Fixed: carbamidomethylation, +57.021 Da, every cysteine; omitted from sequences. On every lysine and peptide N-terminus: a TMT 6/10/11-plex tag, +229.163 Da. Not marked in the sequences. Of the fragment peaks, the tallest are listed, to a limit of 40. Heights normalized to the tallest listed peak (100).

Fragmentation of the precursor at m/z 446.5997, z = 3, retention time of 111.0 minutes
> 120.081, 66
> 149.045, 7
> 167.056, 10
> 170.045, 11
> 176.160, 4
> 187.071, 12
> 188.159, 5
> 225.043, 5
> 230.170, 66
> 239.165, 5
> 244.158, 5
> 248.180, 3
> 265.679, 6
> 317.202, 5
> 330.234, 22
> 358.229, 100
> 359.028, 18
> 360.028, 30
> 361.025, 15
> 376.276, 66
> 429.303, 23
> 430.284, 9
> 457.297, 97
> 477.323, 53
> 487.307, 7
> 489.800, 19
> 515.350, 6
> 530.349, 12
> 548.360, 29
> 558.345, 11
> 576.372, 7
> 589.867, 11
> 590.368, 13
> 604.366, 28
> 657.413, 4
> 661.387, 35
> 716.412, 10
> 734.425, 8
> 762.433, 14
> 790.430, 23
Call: QVFGEATK - 0.99
PTMs: only the fixed ones; Calculated monoisotopic mass: 1336.7756 Da; Precursor mass error: +1.2 ppm; Explained intensity: 77%; From protein: Cathepsin D (CTSD, P07339); Residues: 177-184; Taxon: Homo sapiens; Observed mass: 1336.777 Da; Order not fixed by the main ion series: none
Marked peaks:
* 358.229 = b1
* 457.297 = b2
* 120.081 = imm F
* 376.276 = y1
* 230.170 = whole tag
* 477.323 = y2
* 661.387 = b4
* 548.360 = y3
* 604.366 = b3
* 429.303 = a2
* 790.430 = b5
* 330.234 = a1
* 762.433 = a5
* 530.349 = y3-H2O
* 187.071 = int. GE
* 716.412 = y5-H2O
* 734.425 = y5
* 576.372 = a3
* 265.679 = y3-H2O++
* 239.165 = y2++

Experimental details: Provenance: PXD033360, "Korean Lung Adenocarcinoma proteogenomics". Organism: Homo sapiens. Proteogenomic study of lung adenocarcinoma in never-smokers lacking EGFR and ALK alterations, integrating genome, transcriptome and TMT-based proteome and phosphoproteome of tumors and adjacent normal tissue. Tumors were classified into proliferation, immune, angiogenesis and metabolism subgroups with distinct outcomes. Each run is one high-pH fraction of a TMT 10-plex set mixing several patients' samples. Recorded for this sample: material: lung tissue; clinical group: never-smoker lung adenocarcinoma without EGFR or ALK alteration; extract: tryptic peptides, high-pH reversed-phase fraction, global proteome; fraction: 3. Proteins were subjected to digestion with trypsin. Acquired on Q Exactive with HCD.